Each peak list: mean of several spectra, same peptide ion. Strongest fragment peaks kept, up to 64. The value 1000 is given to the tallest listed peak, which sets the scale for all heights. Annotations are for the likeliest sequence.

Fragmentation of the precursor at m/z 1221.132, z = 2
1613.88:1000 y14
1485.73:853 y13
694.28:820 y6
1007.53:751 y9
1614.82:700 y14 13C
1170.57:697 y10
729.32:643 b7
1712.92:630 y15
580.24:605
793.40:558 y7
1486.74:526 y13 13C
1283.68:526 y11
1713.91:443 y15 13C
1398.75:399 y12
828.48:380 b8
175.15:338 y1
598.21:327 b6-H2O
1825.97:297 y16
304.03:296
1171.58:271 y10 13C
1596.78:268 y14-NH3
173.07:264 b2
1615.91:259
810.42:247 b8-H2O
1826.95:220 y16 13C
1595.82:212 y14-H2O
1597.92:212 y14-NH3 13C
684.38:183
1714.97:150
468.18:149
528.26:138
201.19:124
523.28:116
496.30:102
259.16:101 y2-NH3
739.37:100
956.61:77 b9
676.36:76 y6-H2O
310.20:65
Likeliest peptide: ATSDLQLVQSDLYTLVDGFVTR (confidence 99%)
Share of listed intensity explained: 84%

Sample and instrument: Sample origin: Zea mays. MS/MS fragmentation: HCD. Fragment tolerance: 0.5 m/z.